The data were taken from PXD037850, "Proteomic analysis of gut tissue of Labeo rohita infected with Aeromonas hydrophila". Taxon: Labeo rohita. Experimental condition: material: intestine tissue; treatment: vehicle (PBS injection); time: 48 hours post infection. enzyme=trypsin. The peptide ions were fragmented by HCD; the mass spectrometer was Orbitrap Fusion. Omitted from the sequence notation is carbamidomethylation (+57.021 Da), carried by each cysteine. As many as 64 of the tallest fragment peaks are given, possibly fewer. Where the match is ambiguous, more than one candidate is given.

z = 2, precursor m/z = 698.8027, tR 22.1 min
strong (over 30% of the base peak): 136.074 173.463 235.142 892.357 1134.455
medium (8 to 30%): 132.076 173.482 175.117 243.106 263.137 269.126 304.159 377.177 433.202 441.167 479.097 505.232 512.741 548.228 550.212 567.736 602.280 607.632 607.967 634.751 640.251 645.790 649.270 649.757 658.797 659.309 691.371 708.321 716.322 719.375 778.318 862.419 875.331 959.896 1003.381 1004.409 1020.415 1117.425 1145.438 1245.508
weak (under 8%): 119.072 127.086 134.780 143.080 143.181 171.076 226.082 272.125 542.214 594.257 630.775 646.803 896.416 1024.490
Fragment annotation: y1 = 175.117, y2 = 304.159, y3 = 433.202, y4 = 548.228, y5 = 649.270, y6 = 778.318, y7 = 892.357, y8 = 1020.415, y9 = 1134.455, y9^2+ = 567.736, b2 = 263.137, b3 = 377.177, b4 = 505.232, y7-NH3 = 875.331, y8-NH3 = 1003.381, y9-NH3 = 1117.425, a2 = 235.142, internal NQ = 243.106, imm Y = 136.074
Top hit: YVNQNETDEER
ID confidence: 99%
PTMs: none; Cleavages seen: 9 of 10; From protein: Synaptosomal-associated protein (ROHU_011900, A0A498LHL4); Location: 35-45; Taxon: Labeo rohita; Measured neutral mass: 1395.591 Da; Peptide ends: one end was not made by the enzyme; Stretches of unproven order: Y1-V2